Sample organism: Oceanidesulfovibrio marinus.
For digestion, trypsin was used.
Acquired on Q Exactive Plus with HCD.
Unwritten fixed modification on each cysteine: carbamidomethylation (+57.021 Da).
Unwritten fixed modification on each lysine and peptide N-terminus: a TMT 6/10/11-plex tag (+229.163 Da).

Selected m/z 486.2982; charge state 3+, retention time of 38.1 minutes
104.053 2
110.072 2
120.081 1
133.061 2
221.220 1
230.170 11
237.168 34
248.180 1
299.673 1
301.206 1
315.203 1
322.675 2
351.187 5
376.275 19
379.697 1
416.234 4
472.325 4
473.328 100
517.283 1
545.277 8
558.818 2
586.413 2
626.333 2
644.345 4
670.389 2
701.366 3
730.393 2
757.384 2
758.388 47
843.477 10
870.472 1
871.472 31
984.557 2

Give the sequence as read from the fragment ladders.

The precursor sits at m/z 486.2982 with charge 3+, so the neutral mass is 1455.873 Da.

y ions in order from the C-terminus, measured from water plus a proton (19.018):
y1 376.275: +357.257 = K(+229.16)
y2 473.328: +97.053 = P
y3 586.413: +113.085 = L/I
The last y ion falls 870.47 short of MH+, which corresponds to an unresolved gap

b ladder, starting at 1.007 for a proton, read from the N-terminus:
b1 301.206: +300.199 = A with the terminal +229.16
b2 416.234: +115.028 = D
b3 545.277: +129.043 = E
b4 644.345: +99.068 = V
b5 701.366: +57.021 = G
b6 758.388: +57.022 = G
b7 871.472: +113.084 = L/I
b8 984.557: +113.085 = L/I
The gap from the last b ion to the whole peptide (MH+, less water) is 454.31, which corresponds to a gap that fits K(+229.16) + P (order open)

The peptide comes out as ADEVGGLIPK, calculated mass 1455.870 Da. Caveat: nothing in these steps tells L from I.

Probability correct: 0.99
Annotation:
  230.170 cleaved tag
  237.168 y2^2
  301.206 b1
  376.275 y1
  416.234 b2
  473.328 y2
  517.283 a3
  545.277 b3
  586.413 y3
  626.333 b4-H2O
  644.345 b4
  701.366 b5
  730.393 a6
  758.388 b6
  843.477 a7
  871.472 b7
  984.557 b8